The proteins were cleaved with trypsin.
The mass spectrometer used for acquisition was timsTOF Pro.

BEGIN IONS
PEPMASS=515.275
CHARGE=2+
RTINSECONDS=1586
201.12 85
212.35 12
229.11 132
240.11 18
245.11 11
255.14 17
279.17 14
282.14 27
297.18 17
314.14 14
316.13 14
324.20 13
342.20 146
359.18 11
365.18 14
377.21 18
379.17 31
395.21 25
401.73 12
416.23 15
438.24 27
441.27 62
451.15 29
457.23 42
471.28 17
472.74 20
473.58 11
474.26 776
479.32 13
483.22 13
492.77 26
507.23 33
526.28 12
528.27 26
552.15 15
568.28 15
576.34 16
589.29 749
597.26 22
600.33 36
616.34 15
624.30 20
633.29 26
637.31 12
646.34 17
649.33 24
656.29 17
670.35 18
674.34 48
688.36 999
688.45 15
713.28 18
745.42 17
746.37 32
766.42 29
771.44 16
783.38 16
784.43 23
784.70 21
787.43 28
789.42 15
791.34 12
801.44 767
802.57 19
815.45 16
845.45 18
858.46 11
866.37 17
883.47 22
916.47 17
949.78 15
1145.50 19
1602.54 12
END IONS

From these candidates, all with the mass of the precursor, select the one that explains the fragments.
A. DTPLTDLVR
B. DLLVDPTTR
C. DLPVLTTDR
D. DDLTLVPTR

Candidate B, DLLVDPTTR. Matches (b and y ions) = 2 for A, 8 for B, 2 for C and 0 for D.

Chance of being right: 99%
Explained peaks: y3 377.21, y4 474.26, y5 589.29, y6 688.36, y7 801.44, b2 229.11, b3 342.20, b4 441.27, y4-NH3 457.23, y6-H2O 670.35, a2 201.12, DPT internal 314.14